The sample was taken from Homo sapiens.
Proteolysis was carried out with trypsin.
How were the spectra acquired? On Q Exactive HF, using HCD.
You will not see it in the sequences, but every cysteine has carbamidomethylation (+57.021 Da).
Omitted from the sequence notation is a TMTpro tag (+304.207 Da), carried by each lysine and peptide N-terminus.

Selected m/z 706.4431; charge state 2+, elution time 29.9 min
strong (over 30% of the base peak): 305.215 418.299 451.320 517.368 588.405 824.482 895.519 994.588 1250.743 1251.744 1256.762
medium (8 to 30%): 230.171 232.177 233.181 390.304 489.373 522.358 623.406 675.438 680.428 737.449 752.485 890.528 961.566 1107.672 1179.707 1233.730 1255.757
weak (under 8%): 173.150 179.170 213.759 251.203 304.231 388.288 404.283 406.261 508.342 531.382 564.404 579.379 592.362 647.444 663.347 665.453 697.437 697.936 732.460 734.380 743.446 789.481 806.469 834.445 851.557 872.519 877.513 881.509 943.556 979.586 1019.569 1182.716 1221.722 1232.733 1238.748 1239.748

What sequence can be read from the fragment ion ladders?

The precursor, m/z 706.4431 with charge state 2+, has neutral mass 1410.872 Da.

y ions: C-terminus first, starting mass water plus a proton (19.018):
y1 451.320: +432.302 = K(+304.21)
y2 522.358: +71.038 = A
y3 623.406: +101.048 = T
y4 680.428: +57.022 = G
y5 737.449: +57.021 = G
y6 824.482: +87.033 = S
y7 895.519: +71.037 = A
y8 994.588: +99.069 = V
End of the y ladder to MH+: 417.29 = L/I with the terminal +304.21

Take a proton (1.007) as the start and read the b series from the N-terminus:
b1 418.299: +417.292 = L/I with the terminal +304.21
b2 517.368: +99.069 = V
b3 588.405: +71.037 = A
b4 675.438: +87.033 = S
b5 732.460: +57.022 = G
b6 789.481: +57.021 = G
b7 890.528: +101.047 = T
b8 961.566: +71.038 = A
Taking water and the last b ion from MH+ leaves 432.30 = K(+304.21)

The peptide in the match is LVASGGTAK, at 1410.869 Da by calculation. The ladders do not distinguish L from I.

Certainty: 99%
Assignments: tag ion at 305.22; a1 at 390.30; b1 at 418.30; y1 at 451.32; a2 at 489.37; b2 at 517.37; y2 at 522.36; b3 at 588.41; y3 at 623.41; a4 at 647.44; b4 at 675.44; y4 at 680.43; parent-H2O^2+ at 697.44; parent-NH3^2+ at 697.94; b5 at 732.46; y5 at 737.45; b6 at 789.48; y6-H2O at 806.47; y6 at 824.48; b7-H2O at 872.52; y7-H2O at 877.51; b7 at 890.53; y7 at 895.52; b8-H2O at 943.56; b8 at 961.57; y8 at 994.59